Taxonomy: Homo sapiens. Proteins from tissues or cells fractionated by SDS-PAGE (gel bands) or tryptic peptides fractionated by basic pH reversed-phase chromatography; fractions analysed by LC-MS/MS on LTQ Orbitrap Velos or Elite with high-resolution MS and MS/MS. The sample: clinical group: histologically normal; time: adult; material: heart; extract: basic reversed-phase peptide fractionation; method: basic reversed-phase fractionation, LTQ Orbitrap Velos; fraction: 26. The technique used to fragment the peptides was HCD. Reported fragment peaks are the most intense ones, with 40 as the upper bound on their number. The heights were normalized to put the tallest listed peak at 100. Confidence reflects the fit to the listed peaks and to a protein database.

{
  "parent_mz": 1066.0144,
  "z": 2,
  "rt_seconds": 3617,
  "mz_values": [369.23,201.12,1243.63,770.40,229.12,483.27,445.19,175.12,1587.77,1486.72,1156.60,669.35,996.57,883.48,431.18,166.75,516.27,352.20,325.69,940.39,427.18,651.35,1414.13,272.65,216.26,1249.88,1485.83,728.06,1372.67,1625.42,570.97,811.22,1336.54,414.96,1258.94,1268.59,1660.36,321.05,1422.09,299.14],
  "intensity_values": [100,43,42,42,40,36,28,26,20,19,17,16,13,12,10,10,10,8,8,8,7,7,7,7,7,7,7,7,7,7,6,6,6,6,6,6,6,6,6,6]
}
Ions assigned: y1 at 175.12, y3 at 369.23, y4 at 483.27, y5 at 669.35, y6 at 770.40, y7 at 883.48, y8 at 996.57, y9 at 1156.60, y10 at 1243.63, y11 at 1372.67, y12 at 1486.72, y13 at 1587.77, b2 at 229.12, b4 at 445.19, y3-NH3 at 352.20, b4-H2O at 427.18, a2 at 201.12
Proposed peptides: {"DITDVTNESC[+57.0215]LLTWNPPR": "very high, 99%"}
Mods: carbamidomethylation on C10
Formula: C91H143N25O32S
Theoretical neutral mass: 2130.0052 Da
Precursor mass error: +4.3 ppm
Intensity explained: 75%
Order taken from the database: D1-I2, T3-D4